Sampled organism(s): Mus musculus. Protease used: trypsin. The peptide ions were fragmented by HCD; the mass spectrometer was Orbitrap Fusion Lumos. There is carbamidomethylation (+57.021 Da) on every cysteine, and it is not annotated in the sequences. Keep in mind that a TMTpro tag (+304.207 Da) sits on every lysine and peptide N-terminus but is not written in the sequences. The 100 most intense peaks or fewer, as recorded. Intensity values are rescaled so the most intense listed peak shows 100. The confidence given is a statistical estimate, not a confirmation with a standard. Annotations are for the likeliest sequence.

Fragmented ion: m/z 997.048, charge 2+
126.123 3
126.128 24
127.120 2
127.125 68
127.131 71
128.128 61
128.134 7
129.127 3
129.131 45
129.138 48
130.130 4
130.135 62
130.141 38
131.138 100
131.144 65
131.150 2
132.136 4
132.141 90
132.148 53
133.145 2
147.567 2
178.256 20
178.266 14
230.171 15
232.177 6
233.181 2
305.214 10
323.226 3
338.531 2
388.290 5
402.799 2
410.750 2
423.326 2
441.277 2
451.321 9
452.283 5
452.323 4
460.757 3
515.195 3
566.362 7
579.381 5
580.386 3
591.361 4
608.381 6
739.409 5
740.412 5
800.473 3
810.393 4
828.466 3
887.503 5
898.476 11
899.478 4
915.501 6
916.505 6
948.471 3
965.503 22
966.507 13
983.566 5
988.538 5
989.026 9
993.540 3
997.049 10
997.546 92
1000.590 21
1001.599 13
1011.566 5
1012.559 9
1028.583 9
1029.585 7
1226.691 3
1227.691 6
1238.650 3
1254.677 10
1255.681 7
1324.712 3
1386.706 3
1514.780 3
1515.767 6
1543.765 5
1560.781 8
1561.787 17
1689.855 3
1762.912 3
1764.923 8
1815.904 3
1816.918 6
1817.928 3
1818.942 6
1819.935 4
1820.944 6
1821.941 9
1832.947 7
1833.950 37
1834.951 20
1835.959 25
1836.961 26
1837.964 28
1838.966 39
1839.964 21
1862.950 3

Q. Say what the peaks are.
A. 131.138 -> reporter, 132.141 -> reporter, 127.131 -> reporter, 127.125 -> reporter, 131.144 -> reporter, 130.135 -> reporter, 128.128 -> reporter, 132.148 -> reporter, 129.138 -> reporter, 129.131 -> reporter, 130.141 -> reporter, 126.128 -> reporter, 965.503 -> y5, 1000.590 -> a6, 1001.599 -> a6 iso1, 966.507 -> y5 iso1, 898.476 -> b5-NH3, 997.049 -> prec++, 1254.677 -> b8, 305.214 -> intact tag, 451.321 -> y1, 1028.583 -> b6, 1029.585 -> b6 iso1, 1255.681 -> b8 iso1, 128.134 -> reporter, 915.501 -> b5, 916.505 -> b5 iso1, 608.381 -> b2, 579.381 -> y2, 1011.566 -> b6-NH3, 452.283 -> b1, 739.409 -> y3, 988.538 -> prec-NH3++, 887.503 -> a5, 740.412 -> y3 iso1, 899.478 -> b5-NH3 iso1, 452.323 -> y1 iso1, 591.361 -> b2-NH3, 130.130 -> reporter, 132.136 -> reporter, 1226.691 -> a8, 800.473 -> a4, 515.195 -> internal-PECQ, 129.127 -> reporter, 126.123 -> reporter, 948.471 -> y5-NH3, 828.466 -> b4, 580.386 -> y2 iso1, 127.120 -> reporter, 133.145 -> reporter, 131.150 -> reporter

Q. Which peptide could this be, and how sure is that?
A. FRGYSIPECQK
How sure: near certain, 99%

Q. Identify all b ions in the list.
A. b1, b2, b4, b5, b6 and b8.

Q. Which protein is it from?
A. Citrate synthase, mitochondrial (Cs, Q9CZU6), residues 93 to 103 (not unique: other genes encoding it, 1).

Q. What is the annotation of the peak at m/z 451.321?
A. That peak, m/z 451.321, is y1: the last residue (K), charge 1+.